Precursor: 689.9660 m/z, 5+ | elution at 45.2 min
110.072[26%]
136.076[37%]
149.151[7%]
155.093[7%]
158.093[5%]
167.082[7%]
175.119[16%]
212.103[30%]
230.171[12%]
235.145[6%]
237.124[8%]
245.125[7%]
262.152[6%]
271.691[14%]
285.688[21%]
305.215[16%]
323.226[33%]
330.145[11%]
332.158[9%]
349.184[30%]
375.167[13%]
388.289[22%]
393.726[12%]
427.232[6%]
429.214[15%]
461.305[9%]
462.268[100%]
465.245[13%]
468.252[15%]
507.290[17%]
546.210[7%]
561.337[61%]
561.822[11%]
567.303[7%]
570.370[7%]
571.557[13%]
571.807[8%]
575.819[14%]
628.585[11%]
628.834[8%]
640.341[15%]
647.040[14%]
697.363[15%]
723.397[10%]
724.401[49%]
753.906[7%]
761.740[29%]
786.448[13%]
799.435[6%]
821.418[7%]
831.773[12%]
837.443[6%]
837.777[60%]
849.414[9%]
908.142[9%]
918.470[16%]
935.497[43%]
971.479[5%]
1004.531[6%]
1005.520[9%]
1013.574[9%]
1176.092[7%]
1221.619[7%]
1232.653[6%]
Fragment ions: 175.119 (y1); 262.152 (y2); 349.184 (y3); 462.268 (y4); 561.337 (y5); 724.401 (y6); 935.497 (y8); 468.252 (y8++); 570.370 (b2); 285.688 (b2++); 786.448 (b4); 393.726 (b4++); 1013.574 (b6); 507.290 (b6++); 575.819 (b7++); 640.341 (b8++); 427.232 (b8+++); 697.363 (b9++); 465.245 (b9+++); 753.906 (b10++); 647.040 (b11+++); 723.397 (b14+++); 761.740 (b15+++); 799.435 (b16+++); 837.777 (b17+++); 908.142 (b19+++); 158.093 (y1-NH3); 245.125 (y2-NH3); 332.158 (y3-NH3); 821.418 (y7-NH3); 918.470 (y8-NH3); 567.303 (b7-NH3++); 212.103 (PN internal); 375.167 (PNY internal); 110.072 (H immonium); 136.076 (Y immonium); 305.215 (cleaved tag)
Likeliest peptide: HK(+304.21)TDLNHENLK(+304.21)GGDDLDPNYVLSSR, very strong
Calculated mass: 3444.7883 Da; Precursor mass error: +1.5 ppm; Share of listed intensity explained: 74%; Protein match: Creatine kinase M-type (Ckm, P07310); Organism: Mus musculus; Measured neutral mass: 3444.794 Da

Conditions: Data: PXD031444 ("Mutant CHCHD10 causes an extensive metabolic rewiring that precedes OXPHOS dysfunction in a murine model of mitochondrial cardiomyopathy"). This one is from Mus musculus. Conditions of this sample: material: heart. Cleavage enzyme: trypsin. Mass spectrometer: Orbitrap Fusion Lumos. Fragmentation method: HCD.